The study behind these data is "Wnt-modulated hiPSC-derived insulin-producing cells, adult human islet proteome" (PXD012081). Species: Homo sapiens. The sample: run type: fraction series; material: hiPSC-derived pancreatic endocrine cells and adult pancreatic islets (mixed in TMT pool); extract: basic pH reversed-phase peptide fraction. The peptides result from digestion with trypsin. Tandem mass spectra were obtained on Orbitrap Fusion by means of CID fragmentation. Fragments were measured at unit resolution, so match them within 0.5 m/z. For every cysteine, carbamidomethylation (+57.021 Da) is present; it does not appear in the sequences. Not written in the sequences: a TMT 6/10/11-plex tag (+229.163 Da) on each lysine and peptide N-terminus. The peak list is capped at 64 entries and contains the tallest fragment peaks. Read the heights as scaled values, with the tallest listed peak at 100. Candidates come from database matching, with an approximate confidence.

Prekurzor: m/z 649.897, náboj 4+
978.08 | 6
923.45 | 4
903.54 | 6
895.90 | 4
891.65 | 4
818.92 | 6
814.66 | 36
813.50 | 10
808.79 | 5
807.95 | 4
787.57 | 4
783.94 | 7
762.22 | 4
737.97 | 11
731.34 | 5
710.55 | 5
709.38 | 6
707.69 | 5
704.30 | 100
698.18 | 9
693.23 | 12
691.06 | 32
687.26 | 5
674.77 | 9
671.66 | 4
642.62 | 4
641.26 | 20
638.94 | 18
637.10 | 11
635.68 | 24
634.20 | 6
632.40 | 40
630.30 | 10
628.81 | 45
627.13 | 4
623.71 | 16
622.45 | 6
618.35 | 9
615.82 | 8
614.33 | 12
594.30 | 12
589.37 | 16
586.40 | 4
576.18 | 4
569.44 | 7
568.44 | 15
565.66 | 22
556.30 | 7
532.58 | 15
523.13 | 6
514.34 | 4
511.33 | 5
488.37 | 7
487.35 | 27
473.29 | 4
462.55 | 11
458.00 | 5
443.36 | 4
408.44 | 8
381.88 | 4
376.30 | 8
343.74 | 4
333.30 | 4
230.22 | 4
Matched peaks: y4 = 487.35; y8 = 903.54; y14^2 = 891.65; b6^2 = 693.23; b8^3 +PL = 532.58; b9^3 +V = 565.66; b11^3 +AE = 632.40; b13^3 +TD = 704.30; b14^3 +T = 737.97; a3 = 787.57; y4 iso1 = 488.37
Proposed sequence: KVEVIKPLVAETDTPNR
Confidence: 0.85
Other contenders: none close
Modifications: only the fixed ones | Elemental formula: C108[13C]12H205N26[15N]3O33 | Calculated mass: 2595.5568 Da | Explained intensity: 33% | Backbone bonds with an ion: 7 of 16 | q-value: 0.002 | Neutral mass: 2595.559 Da